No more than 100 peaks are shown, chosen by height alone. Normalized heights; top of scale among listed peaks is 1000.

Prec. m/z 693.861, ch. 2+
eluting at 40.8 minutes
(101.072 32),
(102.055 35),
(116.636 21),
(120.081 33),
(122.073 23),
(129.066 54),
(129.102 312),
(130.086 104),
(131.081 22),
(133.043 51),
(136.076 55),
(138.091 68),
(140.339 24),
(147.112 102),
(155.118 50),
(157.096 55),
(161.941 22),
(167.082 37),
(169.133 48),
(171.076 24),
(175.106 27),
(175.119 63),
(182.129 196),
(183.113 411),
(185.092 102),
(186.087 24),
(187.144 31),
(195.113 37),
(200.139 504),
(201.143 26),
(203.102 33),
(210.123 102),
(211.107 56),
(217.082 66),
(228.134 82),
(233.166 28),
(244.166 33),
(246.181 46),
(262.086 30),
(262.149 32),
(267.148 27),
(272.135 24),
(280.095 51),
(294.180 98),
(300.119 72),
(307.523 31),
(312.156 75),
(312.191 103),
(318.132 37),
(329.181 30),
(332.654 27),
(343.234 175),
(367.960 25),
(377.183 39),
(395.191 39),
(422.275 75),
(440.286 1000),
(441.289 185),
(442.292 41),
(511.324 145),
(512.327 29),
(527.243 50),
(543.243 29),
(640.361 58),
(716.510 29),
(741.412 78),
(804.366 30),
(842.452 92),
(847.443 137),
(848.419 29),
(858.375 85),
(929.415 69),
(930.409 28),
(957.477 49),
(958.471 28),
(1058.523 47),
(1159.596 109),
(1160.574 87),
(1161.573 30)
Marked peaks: 147.112: y1, 246.181: y2, 343.234: y3, 440.286: y4, 511.324: y5, 640.361: y6, 741.412: y7, 228.134: b2, 329.181: b3, 129.102: y1-H2O, 130.086: y1-NH3, 422.275: y4-H2O, 210.123: b2-H2O, 211.107: b2-NH3, 312.156: b3-NH3, 527.243: b5-H2O, 858.375: b8-H2O, 929.415: b9-H2O, 101.072: a1, 200.139: a2, 175.106: int TT-CO, 185.092: int TT-H2O, 195.113: int PP, 203.102: int TT, 217.082: int TD, 294.180: int PPV, 395.191: int EAPP, 102.055: imm(E), 201.143: a2 M+1, 441.289: y4 M+1, 442.292: y4 M+2, 512.327: y5 M+1
Match: QVTTDTTEAPPVK
How sure: 99%
Modified residues: none
Chemical formula: C59H99N15O23
Bond coverage: 9 of 12
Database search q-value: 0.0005
Neutral mass: 1385.707 Da
Termini: one end was not made by the enzyme

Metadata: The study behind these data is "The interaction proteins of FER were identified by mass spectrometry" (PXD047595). The material is from Arabidopsis thaliana. Conditions of this sample: genotype: FER-GFP transgenic; treatment: FER-GFP pull-down. Protein cleavage by trypsin. Spectra were acquired by HCD fragmentation; the instrument was Q Exactive Plus.